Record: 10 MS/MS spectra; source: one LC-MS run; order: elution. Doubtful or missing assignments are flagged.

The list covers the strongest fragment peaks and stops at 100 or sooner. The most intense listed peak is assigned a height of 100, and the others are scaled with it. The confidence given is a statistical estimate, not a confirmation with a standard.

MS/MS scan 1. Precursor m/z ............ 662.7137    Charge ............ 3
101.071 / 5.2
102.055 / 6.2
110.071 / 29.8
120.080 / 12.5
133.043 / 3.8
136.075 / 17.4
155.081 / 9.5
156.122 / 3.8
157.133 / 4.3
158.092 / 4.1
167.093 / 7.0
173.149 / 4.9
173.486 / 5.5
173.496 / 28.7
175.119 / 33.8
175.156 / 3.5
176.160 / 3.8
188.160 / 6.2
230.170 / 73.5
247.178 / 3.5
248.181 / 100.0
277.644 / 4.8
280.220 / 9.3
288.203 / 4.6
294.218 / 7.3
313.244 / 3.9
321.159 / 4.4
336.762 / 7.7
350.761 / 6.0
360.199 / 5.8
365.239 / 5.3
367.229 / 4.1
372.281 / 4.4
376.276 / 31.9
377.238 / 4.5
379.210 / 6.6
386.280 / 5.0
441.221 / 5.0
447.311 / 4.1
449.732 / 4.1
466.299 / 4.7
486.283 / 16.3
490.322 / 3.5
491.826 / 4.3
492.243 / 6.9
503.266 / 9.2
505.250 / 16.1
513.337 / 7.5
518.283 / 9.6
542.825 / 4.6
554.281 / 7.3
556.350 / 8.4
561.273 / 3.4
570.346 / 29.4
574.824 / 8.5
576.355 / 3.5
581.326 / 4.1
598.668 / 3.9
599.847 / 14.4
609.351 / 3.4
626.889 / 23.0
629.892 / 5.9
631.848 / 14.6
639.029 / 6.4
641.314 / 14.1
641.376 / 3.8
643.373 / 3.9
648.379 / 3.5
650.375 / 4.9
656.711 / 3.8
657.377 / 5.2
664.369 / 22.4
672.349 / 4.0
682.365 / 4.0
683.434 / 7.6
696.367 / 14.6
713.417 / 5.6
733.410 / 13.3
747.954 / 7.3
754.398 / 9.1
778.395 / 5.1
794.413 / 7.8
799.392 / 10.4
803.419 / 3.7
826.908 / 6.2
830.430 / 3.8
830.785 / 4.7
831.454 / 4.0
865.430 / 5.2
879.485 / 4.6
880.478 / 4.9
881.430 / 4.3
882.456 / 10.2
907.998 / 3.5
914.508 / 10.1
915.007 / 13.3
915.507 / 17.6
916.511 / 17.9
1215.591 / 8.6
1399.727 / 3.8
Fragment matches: 175.119 y1, 492.243 y4, 1215.591 y10, 294.218 b1^2, 350.761 b2^2, 386.280 b3^2, 570.346 b6^2, 626.889 b7^2, 683.434 b8^2, 747.954 b9^2, 158.092 y1-NH3, 830.430 y7-NH3, 656.711 p-H2O^3, 101.071 imm Q, 102.055 imm E, 230.170 intact tag
Top hit: (tmt)-K(tmt)LAE(-h2o)QELIETSER
Certainty: low
Other possibilities: (tmt)-K(tmt)LAEQE(-h2o)LIETSER (low)
Positional isomers that this scan does not fully resolve.

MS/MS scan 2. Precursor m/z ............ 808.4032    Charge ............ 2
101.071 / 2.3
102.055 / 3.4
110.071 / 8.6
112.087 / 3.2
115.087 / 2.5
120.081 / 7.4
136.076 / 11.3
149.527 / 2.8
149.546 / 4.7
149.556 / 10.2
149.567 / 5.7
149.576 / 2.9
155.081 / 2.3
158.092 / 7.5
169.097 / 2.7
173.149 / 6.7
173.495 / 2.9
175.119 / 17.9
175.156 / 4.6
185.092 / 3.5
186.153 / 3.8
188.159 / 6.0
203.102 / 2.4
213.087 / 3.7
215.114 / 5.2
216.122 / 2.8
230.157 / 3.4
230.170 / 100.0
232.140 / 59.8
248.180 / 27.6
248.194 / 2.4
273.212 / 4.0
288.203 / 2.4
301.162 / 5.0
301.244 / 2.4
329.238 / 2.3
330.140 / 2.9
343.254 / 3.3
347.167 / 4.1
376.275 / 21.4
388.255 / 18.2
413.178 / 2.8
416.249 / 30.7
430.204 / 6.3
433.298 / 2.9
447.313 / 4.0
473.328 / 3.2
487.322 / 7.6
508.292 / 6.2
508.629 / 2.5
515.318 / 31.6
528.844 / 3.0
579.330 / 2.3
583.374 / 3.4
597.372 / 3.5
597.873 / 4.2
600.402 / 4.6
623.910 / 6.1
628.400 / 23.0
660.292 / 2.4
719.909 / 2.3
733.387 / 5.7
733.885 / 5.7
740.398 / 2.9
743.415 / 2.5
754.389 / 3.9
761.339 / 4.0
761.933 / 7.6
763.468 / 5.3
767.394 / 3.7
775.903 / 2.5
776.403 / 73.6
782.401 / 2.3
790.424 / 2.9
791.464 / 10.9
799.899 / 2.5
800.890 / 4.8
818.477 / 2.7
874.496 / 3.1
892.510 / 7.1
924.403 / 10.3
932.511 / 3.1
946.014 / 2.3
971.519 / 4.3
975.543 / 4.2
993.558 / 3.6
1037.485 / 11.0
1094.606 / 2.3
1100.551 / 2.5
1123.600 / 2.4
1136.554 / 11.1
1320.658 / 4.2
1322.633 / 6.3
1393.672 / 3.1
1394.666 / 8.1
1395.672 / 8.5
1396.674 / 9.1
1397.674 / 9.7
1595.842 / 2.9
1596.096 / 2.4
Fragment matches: 175.119 y1, 232.140 y2, 347.167 y3, 413.178 y7^2, 416.249 b1, 515.318 b2, 628.400 b3, 791.464 b4, 892.510 b5, 993.558 b6, 158.092 y1-NH3, 215.114 y2-NH3, 330.140 y3-NH3, 430.204 y4-CH4SO, 660.292 y6-CH4SO, 761.339 y7-CH4SO, 924.403 y8-CH4SO, 1037.485 y9-CH4SO, 1136.554 y10-CH4SO, 874.496 b5-H2O, 975.543 b6-H2O, 1320.658 b9-CH4SO, 388.255 a1, 487.322 a2, 600.402 a3, 763.468 a4, 776.403 p-CH4SO^2, 102.055 imm E, 112.087 imm R-NH3, 136.076 imm Y, 230.170 intact tag
Top hit: (tmt)-WVIYTTEM(ox)N(deam)GR
Certainty: high
Mods: a TMT 6/10/11-plex tag on the N-terminus, oxidation on M8 and deamidation on N9; Stretches of unproven order: E7-M8

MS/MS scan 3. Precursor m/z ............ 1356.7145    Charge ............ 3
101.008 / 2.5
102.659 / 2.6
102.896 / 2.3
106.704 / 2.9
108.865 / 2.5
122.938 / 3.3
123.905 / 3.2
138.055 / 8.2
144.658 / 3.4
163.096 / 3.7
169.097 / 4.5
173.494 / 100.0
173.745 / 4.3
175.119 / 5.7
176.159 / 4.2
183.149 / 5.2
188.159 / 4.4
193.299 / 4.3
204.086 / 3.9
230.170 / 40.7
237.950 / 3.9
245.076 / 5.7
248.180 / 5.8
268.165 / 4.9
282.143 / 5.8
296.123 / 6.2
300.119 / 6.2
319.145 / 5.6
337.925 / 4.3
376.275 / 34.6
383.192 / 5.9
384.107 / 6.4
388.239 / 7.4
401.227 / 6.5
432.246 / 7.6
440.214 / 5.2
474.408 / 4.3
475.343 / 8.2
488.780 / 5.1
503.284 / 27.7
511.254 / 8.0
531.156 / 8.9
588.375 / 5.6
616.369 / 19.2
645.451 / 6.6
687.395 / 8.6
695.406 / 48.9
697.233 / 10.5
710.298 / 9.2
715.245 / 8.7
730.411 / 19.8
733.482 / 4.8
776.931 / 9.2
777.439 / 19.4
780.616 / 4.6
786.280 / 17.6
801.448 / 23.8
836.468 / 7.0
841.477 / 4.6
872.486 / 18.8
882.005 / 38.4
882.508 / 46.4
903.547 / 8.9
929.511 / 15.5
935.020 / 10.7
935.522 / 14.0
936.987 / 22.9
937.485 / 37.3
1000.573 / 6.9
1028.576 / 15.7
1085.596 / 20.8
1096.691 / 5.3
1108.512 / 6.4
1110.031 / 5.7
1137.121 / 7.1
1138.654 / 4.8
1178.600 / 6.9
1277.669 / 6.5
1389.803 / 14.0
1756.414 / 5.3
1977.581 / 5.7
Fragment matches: 376.275 y1, 475.343 y2, 1389.803 y11, 695.406 y11^2, 776.931 y12^2, 882.005 y14^2, 1137.121 y20^2, 432.246 b2, 503.284 b3, 616.369 b4, 730.411 b5, 801.448 b6, 872.486 b7, 929.511 b8, 1028.576 b9, 1085.596 b10, 1277.669 y23-H2O^2, 588.375 a4, 1000.573 a9, 268.165 internal-PAV, 282.143 internal-PPS, 300.119 internal-PSD, 383.192 internal-DPAV, 511.254 internal-PAVAGD, 230.170 intact tag, 777.439 y12^2 iso1, 882.508 y14^2 iso1
Top hit: (tmt)-AMAINAAGVGPPSEPSDPAVAGDPIYPPGPPSRPEVK(tmt) picked at isotope +1
Certainty: high
Mods: a TMT 6/10/11-plex tag on the N-terminus and a TMT 6/10/11-plex tag on K37; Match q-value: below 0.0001; Stretches of unproven order: A1-M2, P11-D17, P18-D23, P24-I25, P27-E35

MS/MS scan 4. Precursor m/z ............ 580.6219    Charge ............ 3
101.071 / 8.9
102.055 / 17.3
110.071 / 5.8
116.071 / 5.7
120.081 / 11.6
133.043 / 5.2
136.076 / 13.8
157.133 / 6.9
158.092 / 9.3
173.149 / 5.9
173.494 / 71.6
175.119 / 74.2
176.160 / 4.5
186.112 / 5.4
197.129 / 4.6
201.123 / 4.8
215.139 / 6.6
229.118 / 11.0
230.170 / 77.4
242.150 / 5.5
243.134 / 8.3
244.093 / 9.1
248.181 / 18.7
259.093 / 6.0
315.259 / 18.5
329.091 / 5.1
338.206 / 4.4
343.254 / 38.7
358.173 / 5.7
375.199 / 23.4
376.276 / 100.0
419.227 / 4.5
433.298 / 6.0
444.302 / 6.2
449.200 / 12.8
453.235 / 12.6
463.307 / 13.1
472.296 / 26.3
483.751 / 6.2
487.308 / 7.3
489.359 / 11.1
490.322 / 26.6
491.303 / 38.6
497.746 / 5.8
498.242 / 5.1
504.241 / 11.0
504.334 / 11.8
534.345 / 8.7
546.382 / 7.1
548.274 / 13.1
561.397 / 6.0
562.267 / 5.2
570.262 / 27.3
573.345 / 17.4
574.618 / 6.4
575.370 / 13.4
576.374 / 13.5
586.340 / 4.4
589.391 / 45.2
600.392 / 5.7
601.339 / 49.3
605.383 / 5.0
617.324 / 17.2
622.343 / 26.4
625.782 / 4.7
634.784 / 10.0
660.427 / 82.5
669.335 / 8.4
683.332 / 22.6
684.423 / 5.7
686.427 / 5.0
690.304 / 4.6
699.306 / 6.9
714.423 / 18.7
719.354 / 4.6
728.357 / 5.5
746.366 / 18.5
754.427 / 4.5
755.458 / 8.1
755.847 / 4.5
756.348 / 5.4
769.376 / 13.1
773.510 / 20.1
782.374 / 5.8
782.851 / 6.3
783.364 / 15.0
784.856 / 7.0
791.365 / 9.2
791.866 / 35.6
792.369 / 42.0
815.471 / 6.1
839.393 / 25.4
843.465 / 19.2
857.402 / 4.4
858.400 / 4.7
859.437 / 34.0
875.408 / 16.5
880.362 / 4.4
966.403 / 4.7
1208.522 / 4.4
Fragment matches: 175.119 y1, 375.199 y3, 504.241 y4, 617.324 y5, 746.366 y6, 449.200 y7^2, 570.262 y9^2, 634.784 y10^2, 699.306 y11^2, 343.254 b1, 472.296 b2, 601.339 b3, 714.423 b4, 843.465 b5, 158.092 y1-NH3, 358.173 y3-NH3, 728.357 y6-H2O, 880.362 y7-NH3, 625.782 y10-H2O^2, 690.304 y11-H2O^2, 315.259 a1, 444.302 a2, 573.345 a3, 686.427 a4, 815.471 a5, 574.618 p-H2O^3, 102.055 imm E, 230.170 intact tag
Top hit: (tmt)-IEELEEEIEAER, carrying a sodium ion in place of a proton (+21.982 Da) at an undetermined site
Certainty: low
Other possibilities: (tmt)-IEELEEELEAER with a sodium ion in place of a proton (+21.982 Da); the site is not settled (low)
I/L variants: identical fragment masses.

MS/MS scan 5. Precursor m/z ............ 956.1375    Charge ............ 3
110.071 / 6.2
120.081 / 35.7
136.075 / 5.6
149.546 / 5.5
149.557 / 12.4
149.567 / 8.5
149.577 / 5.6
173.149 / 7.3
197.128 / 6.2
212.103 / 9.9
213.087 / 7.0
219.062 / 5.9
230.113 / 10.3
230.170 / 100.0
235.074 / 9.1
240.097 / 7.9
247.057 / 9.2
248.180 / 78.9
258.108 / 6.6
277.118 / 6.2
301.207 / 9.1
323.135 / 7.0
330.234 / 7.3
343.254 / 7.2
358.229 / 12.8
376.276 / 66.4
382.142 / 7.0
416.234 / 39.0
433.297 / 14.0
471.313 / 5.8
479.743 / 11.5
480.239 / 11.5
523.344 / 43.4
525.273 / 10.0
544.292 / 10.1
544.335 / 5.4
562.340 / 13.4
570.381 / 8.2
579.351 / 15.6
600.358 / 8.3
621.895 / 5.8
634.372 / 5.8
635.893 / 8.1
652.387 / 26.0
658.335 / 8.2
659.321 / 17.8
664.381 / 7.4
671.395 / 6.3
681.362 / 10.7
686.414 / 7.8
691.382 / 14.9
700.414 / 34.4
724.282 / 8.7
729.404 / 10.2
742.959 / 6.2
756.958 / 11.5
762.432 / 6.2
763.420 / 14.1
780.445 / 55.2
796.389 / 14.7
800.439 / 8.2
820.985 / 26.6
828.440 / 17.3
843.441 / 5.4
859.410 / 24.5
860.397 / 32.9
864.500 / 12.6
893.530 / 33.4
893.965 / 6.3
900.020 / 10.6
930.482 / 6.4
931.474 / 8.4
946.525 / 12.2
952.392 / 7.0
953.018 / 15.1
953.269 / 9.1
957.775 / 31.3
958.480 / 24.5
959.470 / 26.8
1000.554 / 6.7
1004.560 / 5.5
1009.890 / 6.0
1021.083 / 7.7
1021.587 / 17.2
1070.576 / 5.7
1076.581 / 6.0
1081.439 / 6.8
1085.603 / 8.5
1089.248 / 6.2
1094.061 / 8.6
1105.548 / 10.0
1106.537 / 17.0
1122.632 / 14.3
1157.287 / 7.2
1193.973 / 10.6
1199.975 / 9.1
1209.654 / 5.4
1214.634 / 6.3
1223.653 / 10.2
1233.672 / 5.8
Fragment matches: 376.276 y1, 523.344 y2, 652.387 y3, 780.445 y4, 893.530 y5, 1021.587 y6, 1122.632 y7, 301.207 b1, 416.234 b2, 544.292 b4, 659.321 b5, 860.397 b7, 959.470 b8, 1106.537 b9, 634.372 y3-H2O, 762.432 y4-H2O, 763.420 y4-NH3, 1004.560 y6-NH3, 1233.672 y8-NH3, 681.362 y9-H2O^2, 931.474 a8, 382.142 internal-FSM(ox), 120.081 imm F, 230.170 intact tag
Top hit: (tmt)-ADGAN(deam)SNVFSM(ox)FEQTQIQEFK(tmt)
Certainty: low
Other possibilities: (tmt)-ADGANSN(deam)VFSM(ox)FEQTQIQEFK(tmt) (very low); (tmt)-ADGANSNVFSM(ox)FEQTQIQEFK(tmt) picked at isotope +1 (very low); (tmt)-ADGANSNVFSM(ox)FEQ(deam)TQIQEFK(tmt) (very low)

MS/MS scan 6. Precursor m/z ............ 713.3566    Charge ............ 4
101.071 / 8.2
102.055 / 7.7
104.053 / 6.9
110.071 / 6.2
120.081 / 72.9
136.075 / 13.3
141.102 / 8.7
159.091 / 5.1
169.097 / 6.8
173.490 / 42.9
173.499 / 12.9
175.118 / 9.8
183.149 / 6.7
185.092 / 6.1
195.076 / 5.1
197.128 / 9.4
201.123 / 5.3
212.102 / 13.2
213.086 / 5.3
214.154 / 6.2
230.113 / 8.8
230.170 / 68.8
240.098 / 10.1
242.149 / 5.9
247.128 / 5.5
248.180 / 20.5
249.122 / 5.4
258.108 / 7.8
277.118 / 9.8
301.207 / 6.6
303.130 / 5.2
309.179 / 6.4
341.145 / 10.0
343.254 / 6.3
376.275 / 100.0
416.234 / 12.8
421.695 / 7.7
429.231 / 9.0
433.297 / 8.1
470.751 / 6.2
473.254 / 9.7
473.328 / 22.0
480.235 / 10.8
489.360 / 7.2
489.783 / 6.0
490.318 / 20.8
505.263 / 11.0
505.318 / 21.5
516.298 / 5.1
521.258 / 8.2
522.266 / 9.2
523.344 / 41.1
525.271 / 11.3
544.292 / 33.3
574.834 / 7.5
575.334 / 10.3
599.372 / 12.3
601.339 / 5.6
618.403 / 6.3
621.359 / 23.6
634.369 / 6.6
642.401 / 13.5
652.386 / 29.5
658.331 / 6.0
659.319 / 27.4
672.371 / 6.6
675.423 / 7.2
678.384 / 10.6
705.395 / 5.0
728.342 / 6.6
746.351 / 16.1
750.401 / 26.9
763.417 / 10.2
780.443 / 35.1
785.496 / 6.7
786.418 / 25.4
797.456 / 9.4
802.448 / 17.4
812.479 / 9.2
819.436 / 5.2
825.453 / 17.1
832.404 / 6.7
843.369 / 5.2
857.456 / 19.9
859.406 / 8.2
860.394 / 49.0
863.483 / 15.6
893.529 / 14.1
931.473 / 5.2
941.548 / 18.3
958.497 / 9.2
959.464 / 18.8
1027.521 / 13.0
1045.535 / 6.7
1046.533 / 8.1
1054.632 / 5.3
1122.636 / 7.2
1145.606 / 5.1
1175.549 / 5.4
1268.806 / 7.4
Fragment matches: 376.275 y1, 523.344 y2, 652.386 y3, 780.443 y4, 893.529 y5, 1122.636 y7, 301.207 b1, 416.234 b2, 473.254 b3, 544.292 b4, 659.319 b5, 746.351 b6, 860.394 b7, 959.464 b8, 634.369 y3-H2O, 763.417 y4-NH3, 728.342 b6-H2O, 843.369 b7-NH3, 1175.549 b10-H2O, 516.298 a4, 832.404 a7, 931.473 a8, 101.071 imm Q, 102.055 imm E, 104.053 imm M, 120.081 imm F, 230.170 intact tag
Top hit: (tmt)-ADGAN(deam)SNVFSMFEQTQIQEFK(tmt)
Certainty: very high
Mods: a TMT 6/10/11-plex tag on the N-terminus, deamidation on N5 and a TMT 6/10/11-plex tag on K21; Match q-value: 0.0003; Stretches of unproven order: F9-Q14, T15-Q16

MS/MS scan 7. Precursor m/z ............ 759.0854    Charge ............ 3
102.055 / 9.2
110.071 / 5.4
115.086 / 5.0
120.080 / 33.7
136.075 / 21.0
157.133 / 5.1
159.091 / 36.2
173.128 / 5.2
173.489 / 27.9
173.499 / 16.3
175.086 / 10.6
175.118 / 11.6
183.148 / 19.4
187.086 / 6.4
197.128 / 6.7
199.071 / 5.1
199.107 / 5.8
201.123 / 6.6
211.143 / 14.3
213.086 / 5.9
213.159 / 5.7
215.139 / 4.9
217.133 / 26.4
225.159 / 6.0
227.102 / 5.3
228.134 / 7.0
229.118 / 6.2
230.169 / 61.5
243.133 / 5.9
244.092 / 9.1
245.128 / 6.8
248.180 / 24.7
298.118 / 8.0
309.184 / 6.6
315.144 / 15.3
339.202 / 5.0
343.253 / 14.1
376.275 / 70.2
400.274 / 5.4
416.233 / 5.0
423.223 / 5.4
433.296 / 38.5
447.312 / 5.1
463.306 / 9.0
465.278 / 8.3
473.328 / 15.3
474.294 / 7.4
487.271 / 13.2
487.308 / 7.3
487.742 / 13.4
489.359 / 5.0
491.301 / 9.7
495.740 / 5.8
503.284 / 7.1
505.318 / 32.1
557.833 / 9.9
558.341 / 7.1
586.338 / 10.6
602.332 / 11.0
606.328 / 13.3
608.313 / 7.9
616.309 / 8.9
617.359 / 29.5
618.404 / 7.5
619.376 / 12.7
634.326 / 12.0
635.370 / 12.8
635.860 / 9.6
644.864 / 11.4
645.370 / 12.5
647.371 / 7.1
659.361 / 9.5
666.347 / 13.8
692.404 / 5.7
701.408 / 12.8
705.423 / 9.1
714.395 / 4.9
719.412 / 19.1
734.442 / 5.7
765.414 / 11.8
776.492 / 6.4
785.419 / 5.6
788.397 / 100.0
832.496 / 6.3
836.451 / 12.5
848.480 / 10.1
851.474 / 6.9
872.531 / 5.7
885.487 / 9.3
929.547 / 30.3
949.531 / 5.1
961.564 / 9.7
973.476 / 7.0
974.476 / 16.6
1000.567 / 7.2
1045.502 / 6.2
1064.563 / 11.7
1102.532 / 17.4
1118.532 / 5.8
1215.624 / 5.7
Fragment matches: 376.275 y1, 433.296 y2, 635.370 y3, 734.442 y4, 848.480 y5, 961.564 y6, 400.274 b2, 487.308 b3, 602.332 b4, 659.361 b5, 788.397 b6, 974.476 b7, 1102.532 b8, 1215.624 b9, 617.359 y3-H2O, 416.233 y5-NH3^2, 102.055 imm E, 159.091 imm W, 230.169 intact tag
Top hit: (tmt)-GLSDGEWQLVLNVW(ox)GK(tmt)
Certainty: moderate

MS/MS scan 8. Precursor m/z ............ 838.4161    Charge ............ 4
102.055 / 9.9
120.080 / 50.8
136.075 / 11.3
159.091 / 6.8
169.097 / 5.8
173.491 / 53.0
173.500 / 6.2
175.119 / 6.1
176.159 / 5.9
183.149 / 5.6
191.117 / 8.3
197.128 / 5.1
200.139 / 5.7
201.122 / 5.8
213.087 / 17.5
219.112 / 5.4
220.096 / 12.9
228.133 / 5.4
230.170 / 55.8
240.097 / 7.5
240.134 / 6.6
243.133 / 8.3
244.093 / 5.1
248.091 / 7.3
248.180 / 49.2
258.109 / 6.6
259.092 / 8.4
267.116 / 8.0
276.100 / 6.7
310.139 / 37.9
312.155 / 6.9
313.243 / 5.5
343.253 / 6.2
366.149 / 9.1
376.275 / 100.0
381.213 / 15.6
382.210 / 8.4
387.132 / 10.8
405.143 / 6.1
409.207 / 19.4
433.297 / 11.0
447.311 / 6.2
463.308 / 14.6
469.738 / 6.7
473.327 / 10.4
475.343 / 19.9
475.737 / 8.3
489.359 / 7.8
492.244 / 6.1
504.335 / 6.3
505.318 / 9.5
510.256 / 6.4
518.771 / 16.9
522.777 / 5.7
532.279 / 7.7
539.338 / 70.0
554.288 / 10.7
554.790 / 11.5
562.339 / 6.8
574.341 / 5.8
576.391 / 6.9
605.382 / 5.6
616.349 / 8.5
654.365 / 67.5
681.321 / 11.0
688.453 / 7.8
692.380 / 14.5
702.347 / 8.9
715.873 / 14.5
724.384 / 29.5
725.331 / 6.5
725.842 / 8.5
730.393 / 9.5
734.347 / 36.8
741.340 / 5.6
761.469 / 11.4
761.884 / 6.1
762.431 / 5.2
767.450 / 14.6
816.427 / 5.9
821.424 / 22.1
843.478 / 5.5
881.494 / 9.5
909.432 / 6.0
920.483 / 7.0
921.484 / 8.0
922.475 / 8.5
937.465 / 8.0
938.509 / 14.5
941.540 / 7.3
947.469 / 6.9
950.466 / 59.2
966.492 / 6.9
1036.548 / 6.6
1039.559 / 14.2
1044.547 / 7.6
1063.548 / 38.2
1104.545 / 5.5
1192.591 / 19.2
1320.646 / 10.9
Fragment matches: 376.275 y1, 539.338 y2, 654.365 y3, 767.450 y4, 881.494 y5, 938.509 y6, 1039.559 y7, 724.384 y11^2, 692.380 b3, 821.424 b4, 950.466 b5, 475.737 b5^2, 1063.548 b6, 532.279 b6^2, 1192.591 b7, 1320.646 b8, 734.347 b9^2, 921.484 y6-NH3, 715.873 y11-NH3^2, 922.475 a5, 191.117 internal-FA-CO, 200.139 internal-NL-CO, 201.122 internal-VT, 213.087 internal-PD, 219.112 internal-FA, 228.133 internal-NL, 240.097 internal-EQ-H2O, 243.133 internal-EI, 258.109 internal-EQ, 259.092 internal-EE, 276.100 internal-QM(ox), 310.139 internal-PPD, 312.155 internal-PDV, 366.149 internal-M(ox)FA, 387.132 internal-EQM(ox)-H2O, 405.143 internal-EQM(ox), 409.207 internal-PPDV, 510.256 internal-PPDVT, 102.055 imm E, 120.080 imm F, 136.075 imm Y, 230.170 intact tag
Top hit: (tmt)-FSK(succ)EEIEQM(ox)FAAFPPDVTGNLDYK(tmt)
Certainty: high
Mods: a TMT 6/10/11-plex tag on the N-terminus, succinylation on K3, oxidation on M9 and a TMT 6/10/11-plex tag on K24; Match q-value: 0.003; Stretches of unproven order: F1-K3, F10-F13, P14-V17

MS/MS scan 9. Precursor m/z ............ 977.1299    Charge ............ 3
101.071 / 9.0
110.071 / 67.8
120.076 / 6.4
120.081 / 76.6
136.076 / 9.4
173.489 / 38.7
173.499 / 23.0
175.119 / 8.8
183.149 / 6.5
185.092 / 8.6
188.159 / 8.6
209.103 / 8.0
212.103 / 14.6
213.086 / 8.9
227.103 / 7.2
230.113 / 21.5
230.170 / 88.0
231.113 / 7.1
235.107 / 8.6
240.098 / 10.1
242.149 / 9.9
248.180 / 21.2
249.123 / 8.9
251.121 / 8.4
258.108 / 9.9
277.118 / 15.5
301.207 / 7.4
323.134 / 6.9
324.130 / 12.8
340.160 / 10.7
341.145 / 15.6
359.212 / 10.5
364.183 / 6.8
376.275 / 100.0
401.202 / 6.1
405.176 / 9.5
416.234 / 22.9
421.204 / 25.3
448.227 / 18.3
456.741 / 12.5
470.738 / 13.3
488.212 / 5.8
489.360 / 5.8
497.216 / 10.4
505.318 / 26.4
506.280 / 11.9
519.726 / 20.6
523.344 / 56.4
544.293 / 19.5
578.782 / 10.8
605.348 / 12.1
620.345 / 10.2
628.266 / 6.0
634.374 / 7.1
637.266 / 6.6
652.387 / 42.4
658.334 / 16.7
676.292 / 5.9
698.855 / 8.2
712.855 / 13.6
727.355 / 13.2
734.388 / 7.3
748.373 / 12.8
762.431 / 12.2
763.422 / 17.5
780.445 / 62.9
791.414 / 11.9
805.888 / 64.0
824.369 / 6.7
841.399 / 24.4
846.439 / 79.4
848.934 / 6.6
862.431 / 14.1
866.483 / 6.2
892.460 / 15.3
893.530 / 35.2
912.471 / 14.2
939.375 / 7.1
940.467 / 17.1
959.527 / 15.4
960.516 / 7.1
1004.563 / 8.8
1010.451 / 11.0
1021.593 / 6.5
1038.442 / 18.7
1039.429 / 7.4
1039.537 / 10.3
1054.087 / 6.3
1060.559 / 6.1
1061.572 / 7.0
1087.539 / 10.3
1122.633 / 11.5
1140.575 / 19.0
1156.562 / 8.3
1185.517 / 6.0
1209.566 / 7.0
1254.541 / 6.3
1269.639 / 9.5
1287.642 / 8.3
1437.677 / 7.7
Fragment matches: 376.275 y1, 523.344 y2, 652.387 y3, 780.445 y4, 893.530 y5, 1021.593 y6, 1122.633 y7, 301.207 b1, 416.234 b2, 544.293 b4, 658.334 b5, 939.375 b7, 1038.442 b8, 1185.517 b9, 634.374 y3-H2O, 762.431 y4-H2O, 763.422 y4-NH3, 1004.563 y6-NH3, 727.355 b6-H3PO4, 841.399 b7-H3PO4, 940.467 b8-H3PO4, 1087.539 b9-H3PO4, 1254.541 b10-H2O, 1010.451 a8, 405.176 internal-FEQ, 101.071 imm Q, 120.081 imm F, 230.170 intact tag
Top hit: (tmt)-ADGANS(ph)NVFSMFEQTQIQEFK(tmt)
Certainty: very high
Mods: a TMT 6/10/11-plex tag on the N-terminus, phosphorylation on S6 and a TMT 6/10/11-plex tag on K21; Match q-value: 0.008; Stretches of unproven order: G3-A4, S6-N7, S10-Q14

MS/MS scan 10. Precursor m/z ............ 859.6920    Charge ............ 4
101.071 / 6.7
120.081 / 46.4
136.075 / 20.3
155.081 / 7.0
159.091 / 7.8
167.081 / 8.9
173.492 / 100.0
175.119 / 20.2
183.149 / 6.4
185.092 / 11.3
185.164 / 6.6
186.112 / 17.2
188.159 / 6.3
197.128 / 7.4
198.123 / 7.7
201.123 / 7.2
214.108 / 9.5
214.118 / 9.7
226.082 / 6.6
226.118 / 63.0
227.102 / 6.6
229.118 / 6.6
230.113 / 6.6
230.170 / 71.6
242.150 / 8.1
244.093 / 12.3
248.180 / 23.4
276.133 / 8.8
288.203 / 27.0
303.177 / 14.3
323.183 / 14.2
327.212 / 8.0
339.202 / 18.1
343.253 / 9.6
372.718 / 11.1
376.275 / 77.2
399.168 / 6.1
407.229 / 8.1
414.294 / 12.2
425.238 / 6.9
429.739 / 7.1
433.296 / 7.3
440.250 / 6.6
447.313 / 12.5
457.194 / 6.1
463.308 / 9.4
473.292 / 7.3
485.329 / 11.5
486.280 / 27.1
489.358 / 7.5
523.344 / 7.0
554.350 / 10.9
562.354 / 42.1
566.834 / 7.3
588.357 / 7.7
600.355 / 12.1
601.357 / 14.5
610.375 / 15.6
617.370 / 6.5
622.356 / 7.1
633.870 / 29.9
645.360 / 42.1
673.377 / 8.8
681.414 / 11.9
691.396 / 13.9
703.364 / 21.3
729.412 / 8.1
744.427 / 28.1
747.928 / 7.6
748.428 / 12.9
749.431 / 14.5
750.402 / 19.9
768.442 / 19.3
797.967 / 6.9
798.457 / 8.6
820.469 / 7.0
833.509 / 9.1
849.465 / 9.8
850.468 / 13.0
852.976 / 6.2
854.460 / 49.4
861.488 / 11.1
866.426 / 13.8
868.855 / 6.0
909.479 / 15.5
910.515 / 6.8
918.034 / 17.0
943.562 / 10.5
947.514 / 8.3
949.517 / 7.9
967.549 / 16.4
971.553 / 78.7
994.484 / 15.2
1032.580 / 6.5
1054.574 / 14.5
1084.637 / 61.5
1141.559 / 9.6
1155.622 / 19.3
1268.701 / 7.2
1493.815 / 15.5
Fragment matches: 376.275 y1, 523.344 y2, 610.375 y3, 681.414 y4, 768.442 y5, 703.364 b4, 866.426 b5, 994.484 b6, 1141.559 b7, 101.071 imm Q, 120.081 imm F, 136.075 imm Y, 230.170 intact tag
Top hit: (tmt)-ENMVYQFQVAAM(ox)NIAGLGEPSAVSASFK(tmt) picked at isotope +2
Certainty: low
Other possibilities: (tmt)-ENMVYQFQVAAM(ox)N(deam)IAGLGEPSAVSASFK(tmt) picked at isotope +1 (very low); (tmt)-ENMVYQFQVAAMNIAGLGEP(ox)SAVSASFK(tmt) picked at isotope +2 (very low)

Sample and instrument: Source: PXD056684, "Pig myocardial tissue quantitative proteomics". Biological source: Sus scrofa domesticus. Sample details: strain: Large White; material: myocardial tissue. enzyme=trypsin. Spectra from Orbitrap Fusion, fragmentation method HCD.